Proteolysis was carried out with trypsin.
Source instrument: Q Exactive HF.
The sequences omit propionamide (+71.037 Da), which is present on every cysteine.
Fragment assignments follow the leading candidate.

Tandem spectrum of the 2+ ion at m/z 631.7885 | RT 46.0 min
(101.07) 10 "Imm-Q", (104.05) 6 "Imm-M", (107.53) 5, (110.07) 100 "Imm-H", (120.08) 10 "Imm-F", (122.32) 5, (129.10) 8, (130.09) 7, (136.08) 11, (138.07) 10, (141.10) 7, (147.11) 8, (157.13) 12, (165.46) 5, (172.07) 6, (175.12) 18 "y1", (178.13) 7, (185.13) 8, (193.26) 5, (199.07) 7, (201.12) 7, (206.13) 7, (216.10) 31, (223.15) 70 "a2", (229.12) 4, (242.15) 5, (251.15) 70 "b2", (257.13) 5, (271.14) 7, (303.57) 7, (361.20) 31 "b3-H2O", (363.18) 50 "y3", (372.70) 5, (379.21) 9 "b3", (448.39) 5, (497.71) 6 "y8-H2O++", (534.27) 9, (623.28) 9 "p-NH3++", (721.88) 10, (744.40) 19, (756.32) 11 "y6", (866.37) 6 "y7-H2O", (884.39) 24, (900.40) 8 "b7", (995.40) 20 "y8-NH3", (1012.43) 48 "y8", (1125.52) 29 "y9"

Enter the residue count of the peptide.
Residues: 10.

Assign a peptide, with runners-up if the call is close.
HLQQMFDMGR - 0.90

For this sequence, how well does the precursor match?
Calculation gives m/z 631.7921, hence an error of -5.7 ppm.

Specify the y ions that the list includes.
y1, y3, y6, y8 and y9.